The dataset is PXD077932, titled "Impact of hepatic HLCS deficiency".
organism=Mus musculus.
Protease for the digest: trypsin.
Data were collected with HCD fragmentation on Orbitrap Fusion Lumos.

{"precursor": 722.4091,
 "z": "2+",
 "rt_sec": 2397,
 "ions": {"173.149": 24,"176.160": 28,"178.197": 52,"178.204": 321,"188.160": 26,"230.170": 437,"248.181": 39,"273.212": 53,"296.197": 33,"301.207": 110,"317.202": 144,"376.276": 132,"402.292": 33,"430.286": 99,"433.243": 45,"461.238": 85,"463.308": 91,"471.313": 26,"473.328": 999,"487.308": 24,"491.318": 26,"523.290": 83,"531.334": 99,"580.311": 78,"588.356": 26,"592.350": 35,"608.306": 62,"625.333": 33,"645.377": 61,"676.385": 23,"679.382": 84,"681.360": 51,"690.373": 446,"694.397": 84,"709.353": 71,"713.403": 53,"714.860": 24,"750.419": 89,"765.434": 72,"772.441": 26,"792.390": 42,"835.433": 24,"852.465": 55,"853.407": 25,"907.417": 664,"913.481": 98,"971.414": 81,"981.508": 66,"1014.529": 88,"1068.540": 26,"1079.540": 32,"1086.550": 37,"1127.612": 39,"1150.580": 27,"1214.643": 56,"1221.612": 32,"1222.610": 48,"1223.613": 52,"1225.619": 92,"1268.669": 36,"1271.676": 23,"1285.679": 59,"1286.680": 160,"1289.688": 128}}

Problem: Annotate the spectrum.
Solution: {"y1": 376.276, "y2": 463.308, "y3": 592.350, "y4": 679.382, "y5": 750.419, "y6": 913.481, "y7": 1014.529, "y8": 1127.612, "b1": 317.202, "b2": 430.286, "b3": 531.334, "b4": 694.397, "b5": 765.434, "b6": 852.465, "b7": 981.508, "b8": 1068.540, "b4-H2O": 676.385, "a2": 402.292, "prec-H2O 2+": 713.403, "intact tag": 230.170}

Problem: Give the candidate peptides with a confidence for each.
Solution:
1) [+229.1629]-SLTYASESK[+229.1629]	99%

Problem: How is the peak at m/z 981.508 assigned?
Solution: m/z 981.508: b7, the first 7 residues (SLTYASE), charge 1+.